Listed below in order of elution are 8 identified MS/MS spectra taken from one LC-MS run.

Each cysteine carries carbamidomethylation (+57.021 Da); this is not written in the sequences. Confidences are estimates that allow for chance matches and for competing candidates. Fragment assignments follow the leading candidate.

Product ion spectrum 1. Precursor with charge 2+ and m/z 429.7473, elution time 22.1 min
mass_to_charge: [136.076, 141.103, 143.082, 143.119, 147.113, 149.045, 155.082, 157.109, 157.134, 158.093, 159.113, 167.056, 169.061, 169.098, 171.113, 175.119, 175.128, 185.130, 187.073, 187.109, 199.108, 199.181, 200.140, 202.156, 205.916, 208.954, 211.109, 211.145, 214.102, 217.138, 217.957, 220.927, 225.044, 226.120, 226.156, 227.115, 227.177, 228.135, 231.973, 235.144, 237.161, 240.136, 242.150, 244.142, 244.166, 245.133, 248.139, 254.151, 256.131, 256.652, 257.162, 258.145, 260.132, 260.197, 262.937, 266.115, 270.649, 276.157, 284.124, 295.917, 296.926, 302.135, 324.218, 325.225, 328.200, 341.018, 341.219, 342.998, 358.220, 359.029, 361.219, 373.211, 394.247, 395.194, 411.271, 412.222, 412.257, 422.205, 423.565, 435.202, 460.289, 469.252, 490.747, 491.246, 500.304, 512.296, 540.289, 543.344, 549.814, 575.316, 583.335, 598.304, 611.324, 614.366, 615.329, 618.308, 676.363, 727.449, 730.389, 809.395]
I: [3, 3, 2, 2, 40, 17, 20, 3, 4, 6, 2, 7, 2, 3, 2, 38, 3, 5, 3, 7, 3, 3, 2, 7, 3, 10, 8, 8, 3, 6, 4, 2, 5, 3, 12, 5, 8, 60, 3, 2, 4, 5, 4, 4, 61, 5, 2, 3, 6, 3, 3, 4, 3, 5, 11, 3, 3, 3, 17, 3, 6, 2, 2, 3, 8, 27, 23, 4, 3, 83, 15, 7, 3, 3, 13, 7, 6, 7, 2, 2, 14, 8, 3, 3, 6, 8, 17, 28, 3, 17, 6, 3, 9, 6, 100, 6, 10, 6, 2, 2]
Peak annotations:
147.113 y(1)+
244.166 y(2)+
614.366 y(5)+
727.449 y(6)+
245.133 b(2)+
500.304 b(4)+
615.329 b(5)+
226.156 y(2)-H2O+
598.304 b(5)-NH3+
217.138 a(2)+
Candidate peptides:
1. MLVRDPK - good, 90%
Looks chimeric with: SRPQAATDVSVR, charge 3, m/z 429.57; its peaks: y(1)+ 175.119, b(2)+ 244.142, y(3)+ 361.219, y(4)+ 460.289, b(4)+ 469.252, b(5)+ 540.289, y(5)+ 575.316, b(6)+ 611.324, y(6)+ 676.363

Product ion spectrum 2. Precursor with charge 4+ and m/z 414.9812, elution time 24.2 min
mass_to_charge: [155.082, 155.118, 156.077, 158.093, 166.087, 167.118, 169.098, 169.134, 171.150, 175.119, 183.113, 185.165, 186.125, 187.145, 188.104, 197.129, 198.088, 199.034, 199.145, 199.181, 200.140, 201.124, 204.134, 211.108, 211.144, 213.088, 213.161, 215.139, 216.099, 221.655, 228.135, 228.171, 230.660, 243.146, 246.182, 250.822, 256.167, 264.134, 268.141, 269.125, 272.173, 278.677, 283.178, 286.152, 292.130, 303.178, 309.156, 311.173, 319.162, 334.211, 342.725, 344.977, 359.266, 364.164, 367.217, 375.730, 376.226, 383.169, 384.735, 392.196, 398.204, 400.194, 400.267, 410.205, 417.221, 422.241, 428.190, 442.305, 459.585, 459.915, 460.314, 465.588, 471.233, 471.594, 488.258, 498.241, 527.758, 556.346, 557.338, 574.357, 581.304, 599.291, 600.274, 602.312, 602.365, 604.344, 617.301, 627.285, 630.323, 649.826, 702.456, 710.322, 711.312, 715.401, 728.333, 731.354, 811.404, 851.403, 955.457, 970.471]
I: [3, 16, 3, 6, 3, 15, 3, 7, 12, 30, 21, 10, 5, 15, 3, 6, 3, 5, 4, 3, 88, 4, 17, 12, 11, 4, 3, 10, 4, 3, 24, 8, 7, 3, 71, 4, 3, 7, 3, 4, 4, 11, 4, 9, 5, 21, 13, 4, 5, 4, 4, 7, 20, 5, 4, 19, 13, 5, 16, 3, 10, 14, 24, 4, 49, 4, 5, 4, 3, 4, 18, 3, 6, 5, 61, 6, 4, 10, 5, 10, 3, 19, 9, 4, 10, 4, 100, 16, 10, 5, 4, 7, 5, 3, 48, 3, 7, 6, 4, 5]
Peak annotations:
175.119 y(1)+
303.178 y(2)+
417.221 y(3)+
488.258 y(4)+
617.301 y(5)+
309.156 y(5)++
243.146 b(2)+
556.346 b(5)+
278.677 b(5)++
342.725 b(6)++
158.093 y(1)-NH3+
286.152 y(2)-NH3+
400.194 y(3)-NH3+
471.233 y(4)-NH3+
599.291 y(5)-H2O+
600.274 y(5)-NH3+
728.333 y(6)-H2O+
955.457 y(8)-H2O+
334.211 b(6)-NH3++
442.305 int(TIVK)
Candidate peptides:
1. KNTIVKNLEEANQR - firm, 99%

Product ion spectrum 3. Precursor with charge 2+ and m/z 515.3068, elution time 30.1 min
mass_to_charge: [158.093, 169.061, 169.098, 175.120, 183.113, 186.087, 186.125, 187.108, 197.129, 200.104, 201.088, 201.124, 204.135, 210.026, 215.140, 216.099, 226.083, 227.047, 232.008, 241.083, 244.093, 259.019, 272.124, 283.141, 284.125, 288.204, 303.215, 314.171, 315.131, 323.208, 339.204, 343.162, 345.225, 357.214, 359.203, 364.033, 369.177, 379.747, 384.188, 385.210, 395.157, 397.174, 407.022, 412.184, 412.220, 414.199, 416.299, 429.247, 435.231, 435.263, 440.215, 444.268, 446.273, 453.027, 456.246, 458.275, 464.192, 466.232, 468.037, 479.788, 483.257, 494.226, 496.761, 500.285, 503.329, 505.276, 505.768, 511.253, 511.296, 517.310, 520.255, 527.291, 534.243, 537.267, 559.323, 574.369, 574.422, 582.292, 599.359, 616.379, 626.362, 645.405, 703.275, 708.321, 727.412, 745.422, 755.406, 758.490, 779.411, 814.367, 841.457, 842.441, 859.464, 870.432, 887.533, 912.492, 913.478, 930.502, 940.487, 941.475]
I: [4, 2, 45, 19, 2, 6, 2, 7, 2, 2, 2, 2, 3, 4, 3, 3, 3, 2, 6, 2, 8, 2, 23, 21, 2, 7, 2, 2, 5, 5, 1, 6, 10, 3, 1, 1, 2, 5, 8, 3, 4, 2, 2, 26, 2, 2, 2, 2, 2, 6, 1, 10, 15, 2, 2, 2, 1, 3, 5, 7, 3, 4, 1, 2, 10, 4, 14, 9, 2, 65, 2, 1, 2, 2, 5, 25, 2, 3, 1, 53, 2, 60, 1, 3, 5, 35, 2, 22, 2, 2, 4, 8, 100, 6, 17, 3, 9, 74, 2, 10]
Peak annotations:
175.120 y(1)+
303.215 y(2)+
416.299 y(3)+
503.329 y(4)+
574.369 y(5)+
645.405 y(6)+
323.208 y(6)++
758.490 y(7)+
379.747 y(7)++
887.533 y(8)+
444.268 y(8)++
479.788 y(9)++
272.124 b(3)+
385.210 b(4)+
456.246 b(5)+
158.093 y(1)-NH3+
435.263 y(8)-H2O++
357.214 a(4)+
314.171 int(AEI)
Candidate peptides:
1. AAEIAASLKR - firm, 99%

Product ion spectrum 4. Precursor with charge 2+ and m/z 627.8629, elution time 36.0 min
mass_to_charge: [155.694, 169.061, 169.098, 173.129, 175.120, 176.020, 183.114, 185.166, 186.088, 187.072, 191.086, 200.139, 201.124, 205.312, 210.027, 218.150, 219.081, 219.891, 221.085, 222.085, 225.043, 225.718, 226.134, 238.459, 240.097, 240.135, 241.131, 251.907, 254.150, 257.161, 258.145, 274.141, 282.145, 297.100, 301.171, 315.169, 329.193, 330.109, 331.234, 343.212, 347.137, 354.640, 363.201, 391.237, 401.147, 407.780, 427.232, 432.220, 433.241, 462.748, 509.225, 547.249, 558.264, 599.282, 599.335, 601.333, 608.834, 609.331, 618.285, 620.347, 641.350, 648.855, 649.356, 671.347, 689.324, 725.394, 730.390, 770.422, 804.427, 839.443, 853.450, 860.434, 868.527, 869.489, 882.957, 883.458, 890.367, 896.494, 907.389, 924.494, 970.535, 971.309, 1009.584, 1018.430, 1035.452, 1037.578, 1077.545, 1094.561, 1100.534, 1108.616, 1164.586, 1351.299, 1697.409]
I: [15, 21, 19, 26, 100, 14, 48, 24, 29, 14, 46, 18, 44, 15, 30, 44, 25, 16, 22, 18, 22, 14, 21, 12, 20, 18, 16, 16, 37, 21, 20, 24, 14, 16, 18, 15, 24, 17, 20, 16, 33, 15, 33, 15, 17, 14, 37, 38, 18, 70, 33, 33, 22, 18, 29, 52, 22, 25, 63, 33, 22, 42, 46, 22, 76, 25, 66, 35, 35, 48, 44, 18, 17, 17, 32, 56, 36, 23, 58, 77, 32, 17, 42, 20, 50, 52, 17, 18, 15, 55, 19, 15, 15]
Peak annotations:
218.150 y(2)+
331.234 y(3)+
868.527 y(9)+
725.394 b(7)+
363.201 b(7)++
853.450 b(8)+
427.232 b(8)++
924.494 b(9)+
462.748 b(9)++
1037.578 b(10)+
1108.616 b(11)+
200.139 y(2)-H2O+
201.124 y(2)-NH3+
241.131 b(2)-NH3+
896.494 a(9)+
1009.584 a(10)+
Candidate peptides:
1. TREPAAVQALAK - firm, 98%

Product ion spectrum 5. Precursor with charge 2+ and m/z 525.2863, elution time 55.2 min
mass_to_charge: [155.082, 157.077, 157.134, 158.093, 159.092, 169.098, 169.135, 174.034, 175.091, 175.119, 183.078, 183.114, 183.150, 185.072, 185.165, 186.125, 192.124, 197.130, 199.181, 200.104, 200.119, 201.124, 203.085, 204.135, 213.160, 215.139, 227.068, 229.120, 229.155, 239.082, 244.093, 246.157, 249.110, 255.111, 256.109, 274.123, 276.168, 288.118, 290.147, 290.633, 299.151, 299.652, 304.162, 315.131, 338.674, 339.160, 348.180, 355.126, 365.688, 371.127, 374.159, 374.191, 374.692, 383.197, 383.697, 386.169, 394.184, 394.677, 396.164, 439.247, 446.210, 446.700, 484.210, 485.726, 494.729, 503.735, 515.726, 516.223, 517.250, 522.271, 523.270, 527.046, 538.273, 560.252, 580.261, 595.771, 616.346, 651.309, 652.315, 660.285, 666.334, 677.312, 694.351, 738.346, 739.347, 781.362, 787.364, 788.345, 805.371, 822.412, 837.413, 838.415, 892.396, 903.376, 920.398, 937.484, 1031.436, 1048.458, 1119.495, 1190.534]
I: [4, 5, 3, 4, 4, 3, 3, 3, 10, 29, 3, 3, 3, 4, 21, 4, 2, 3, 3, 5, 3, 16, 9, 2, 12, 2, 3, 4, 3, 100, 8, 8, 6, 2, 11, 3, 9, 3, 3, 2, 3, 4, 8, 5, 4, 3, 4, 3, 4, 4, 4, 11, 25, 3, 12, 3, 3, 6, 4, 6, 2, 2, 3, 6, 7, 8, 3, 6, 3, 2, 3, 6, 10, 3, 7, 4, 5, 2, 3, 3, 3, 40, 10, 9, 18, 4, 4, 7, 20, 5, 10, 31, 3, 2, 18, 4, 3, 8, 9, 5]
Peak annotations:
175.119 y(1)+
246.157 y(2)+
522.271 y(4)+
651.309 y(5)+
738.346 y(6)+
837.413 y(7)+
213.160 b(2)+
158.093 y(1)-NH3+
185.165 a(2)+
Candidate peptides:
1. LVVSEFEAR - good, 90%

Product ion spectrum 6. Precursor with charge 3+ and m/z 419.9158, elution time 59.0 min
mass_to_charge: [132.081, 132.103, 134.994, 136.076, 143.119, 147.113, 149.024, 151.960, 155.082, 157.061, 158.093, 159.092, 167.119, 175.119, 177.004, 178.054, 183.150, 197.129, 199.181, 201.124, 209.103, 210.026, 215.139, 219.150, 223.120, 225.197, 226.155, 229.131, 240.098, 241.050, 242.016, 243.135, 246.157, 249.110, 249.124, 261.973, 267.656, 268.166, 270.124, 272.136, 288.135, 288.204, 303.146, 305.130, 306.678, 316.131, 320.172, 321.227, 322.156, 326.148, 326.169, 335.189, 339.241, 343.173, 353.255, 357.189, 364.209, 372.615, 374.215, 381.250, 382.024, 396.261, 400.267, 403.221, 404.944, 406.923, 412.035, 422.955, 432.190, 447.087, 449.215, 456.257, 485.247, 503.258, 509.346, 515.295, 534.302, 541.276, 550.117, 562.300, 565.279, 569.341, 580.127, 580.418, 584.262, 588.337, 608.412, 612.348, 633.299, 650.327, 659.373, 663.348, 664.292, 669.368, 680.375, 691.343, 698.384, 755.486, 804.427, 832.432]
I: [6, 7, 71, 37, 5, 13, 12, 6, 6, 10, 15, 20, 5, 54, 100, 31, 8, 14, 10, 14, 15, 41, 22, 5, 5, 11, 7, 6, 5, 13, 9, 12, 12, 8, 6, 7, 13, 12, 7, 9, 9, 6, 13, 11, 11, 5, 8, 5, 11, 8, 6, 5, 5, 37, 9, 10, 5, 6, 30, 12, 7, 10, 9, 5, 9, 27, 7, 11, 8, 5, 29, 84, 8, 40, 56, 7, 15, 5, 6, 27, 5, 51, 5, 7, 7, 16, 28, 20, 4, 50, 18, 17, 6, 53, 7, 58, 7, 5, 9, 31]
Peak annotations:
175.119 y(1)+
246.157 y(2)+
374.215 y(3)+
503.258 y(4)+
650.327 y(5)+
226.155 b(2)+
339.241 b(3)+
396.261 b(4)+
509.346 b(5)+
608.412 b(6)+
755.486 b(7)+
158.093 y(1)-NH3+
229.131 y(2)-NH3+
357.189 y(3)-NH3+
485.247 y(4)-H2O+
633.299 y(5)-NH3+
321.227 b(3)-H2O+
580.418 a(6)+
268.166 int(PLG)
381.250 int(PLGL)
Candidate peptides:
1. KPLGLVFEQAR - firm, 99%

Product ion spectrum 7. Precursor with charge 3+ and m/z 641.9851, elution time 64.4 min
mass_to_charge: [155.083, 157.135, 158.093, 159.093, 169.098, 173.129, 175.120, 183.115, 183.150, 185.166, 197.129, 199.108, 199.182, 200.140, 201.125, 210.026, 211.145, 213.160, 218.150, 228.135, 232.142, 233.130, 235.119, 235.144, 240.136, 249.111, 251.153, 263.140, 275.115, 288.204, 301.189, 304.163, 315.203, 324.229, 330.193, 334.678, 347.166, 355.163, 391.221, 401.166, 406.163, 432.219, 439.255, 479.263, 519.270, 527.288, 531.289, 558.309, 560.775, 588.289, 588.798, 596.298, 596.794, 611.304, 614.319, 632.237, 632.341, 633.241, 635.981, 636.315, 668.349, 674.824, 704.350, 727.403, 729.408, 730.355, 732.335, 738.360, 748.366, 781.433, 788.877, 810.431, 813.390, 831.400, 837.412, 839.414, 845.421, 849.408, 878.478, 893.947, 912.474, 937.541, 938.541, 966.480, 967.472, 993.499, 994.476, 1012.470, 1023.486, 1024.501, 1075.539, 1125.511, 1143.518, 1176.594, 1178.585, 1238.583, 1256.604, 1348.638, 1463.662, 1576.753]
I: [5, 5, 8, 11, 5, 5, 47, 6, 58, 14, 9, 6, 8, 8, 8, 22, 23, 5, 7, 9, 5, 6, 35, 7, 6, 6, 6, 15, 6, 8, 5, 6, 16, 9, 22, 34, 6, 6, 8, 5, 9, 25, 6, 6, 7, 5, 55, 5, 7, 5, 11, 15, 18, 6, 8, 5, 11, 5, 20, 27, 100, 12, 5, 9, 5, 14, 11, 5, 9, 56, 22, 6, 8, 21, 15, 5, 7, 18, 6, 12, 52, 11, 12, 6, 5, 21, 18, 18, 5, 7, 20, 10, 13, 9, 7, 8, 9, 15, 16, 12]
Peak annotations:
175.120 y(1)+
304.163 y(2)+
432.219 y(3)+
531.289 y(4)+
668.349 y(5)+
334.678 y(5)++
781.433 y(6)+
391.221 y(6)++
912.474 y(7)+
1075.539 y(8)+
1176.594 y(9)+
588.798 y(9)++
1348.638 y(11)+
674.824 y(11)++
1463.662 y(12)+
732.335 y(12)++
1576.753 y(13)+
788.877 y(13)++
845.421 y(14)++
893.947 y(15)++
596.298 y(15)+++
235.119 b(2)+
748.366 b(7)+
849.408 b(8)+
1012.470 b(9)+
1143.518 b(10)+
1256.604 b(11)+
158.093 y(1)-NH3+
330.193 b(3)-H2O+
558.309 b(5)-H2O+
730.355 b(7)-H2O+
831.400 b(8)-H2O+
994.476 b(9)-H2O+
1125.511 b(10)-H2O+
1238.583 b(11)-H2O+
635.981 precursor-H2O+++
636.315 precursor-NH3+++
183.150 int(PI-CO)
200.140 int(VQ-CO)
211.145 int(PI)
228.135 int(VQ)
251.153 int(LH)
324.229 int(PIL)
401.166 int(LDGD)
439.255 int(PILD)
611.304 int(PILDGD)
Candidate peptides:
1. HPILDGDTYMLHVQER - firm, 99%

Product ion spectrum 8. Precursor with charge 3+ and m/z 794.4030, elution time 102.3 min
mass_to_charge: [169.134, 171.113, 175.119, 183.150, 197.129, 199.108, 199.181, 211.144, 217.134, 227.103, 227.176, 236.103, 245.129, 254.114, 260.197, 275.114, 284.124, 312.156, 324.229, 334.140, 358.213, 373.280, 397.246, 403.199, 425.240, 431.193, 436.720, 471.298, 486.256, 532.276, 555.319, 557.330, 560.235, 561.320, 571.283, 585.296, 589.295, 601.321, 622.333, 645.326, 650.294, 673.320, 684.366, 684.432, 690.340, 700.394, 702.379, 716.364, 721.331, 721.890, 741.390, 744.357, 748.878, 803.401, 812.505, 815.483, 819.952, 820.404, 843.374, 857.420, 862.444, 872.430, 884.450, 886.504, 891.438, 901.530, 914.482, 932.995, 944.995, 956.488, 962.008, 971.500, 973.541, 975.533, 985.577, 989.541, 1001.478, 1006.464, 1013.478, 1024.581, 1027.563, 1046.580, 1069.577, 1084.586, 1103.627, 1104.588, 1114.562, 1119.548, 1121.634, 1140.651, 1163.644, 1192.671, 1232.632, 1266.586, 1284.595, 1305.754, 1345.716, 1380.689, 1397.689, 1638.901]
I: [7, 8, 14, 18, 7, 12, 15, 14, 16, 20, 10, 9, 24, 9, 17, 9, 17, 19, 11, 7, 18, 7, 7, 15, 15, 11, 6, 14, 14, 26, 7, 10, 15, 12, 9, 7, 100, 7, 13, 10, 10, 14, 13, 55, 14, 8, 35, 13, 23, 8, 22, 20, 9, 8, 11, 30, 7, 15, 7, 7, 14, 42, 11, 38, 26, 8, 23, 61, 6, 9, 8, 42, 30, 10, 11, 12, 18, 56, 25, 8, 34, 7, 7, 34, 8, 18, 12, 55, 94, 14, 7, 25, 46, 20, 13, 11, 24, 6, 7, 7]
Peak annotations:
260.197 y(2)+
373.280 y(3)+
684.432 y(6)+
815.483 y(7)+
886.504 y(8)+
973.541 y(9)+
1104.588 y(10)+
601.321 b(6)+
700.394 b(7)+
1001.478 b(10)+
1114.562 b(11)+
197.129 b(2)-H2O+
Candidate peptides:
1. LTTGEVVEGDLYMSAMPVDILK - good, 90%
Looks chimeric with: AVDGVDVDIEPSSIVALLGPSGSGK, charge 3, m/z 794.75; its peaks: b(2)+ 171.113, y(6)+ 532.276, y(7)+ 589.295, y(8)+ 702.379, b(10)+ 1013.478, b(13)+ 1284.595, b(14)+ 1397.689

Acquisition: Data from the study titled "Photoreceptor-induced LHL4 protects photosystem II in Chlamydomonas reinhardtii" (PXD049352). organism=Chlamydomonas reinhardtii. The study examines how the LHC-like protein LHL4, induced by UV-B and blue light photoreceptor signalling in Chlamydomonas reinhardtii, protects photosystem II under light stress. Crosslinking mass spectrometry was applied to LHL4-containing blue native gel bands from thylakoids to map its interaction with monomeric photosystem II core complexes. Peptides were produced with trypsin as the protease. Instrument of acquisition: Orbitrap Exploris 480.